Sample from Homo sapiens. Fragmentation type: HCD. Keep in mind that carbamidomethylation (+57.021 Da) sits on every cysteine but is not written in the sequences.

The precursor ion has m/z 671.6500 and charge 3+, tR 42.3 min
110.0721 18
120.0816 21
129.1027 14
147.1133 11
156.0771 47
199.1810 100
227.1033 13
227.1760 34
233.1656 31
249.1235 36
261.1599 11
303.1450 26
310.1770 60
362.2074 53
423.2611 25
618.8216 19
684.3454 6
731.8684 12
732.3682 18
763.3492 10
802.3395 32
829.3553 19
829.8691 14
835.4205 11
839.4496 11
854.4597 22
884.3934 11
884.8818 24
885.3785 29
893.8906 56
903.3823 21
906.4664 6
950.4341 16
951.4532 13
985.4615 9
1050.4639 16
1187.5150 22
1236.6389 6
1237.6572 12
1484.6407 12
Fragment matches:
156.0771  y1 +H
303.1450  y2 +F
802.3395  y7
903.3823  y8 +T
1050.4639  y9 +F
1187.5150  y10 +H
893.8906  y15^2
950.4341  y16^2 +L
227.1760  b2 +LL
885.3785  y8-H2O
763.3492  y13-NH3^2
884.8818  y15-H2O^2
199.1810  a2
249.1235  internal FT
110.0721  imm. H
120.0816  imm. F
Best candidate: LLEDQQVHFTPTEGDFH 99%
Calculated monoisotopic mass: 2011.9276 Da
Precursor error: +0.3 ppm
Source protein: Ciliary neurotrophic factor (CNTF, P26441)
Position in protein: 90-106
Measured neutral mass: 2011.928 Da
Order taken from the database: E3-V7, P11-D15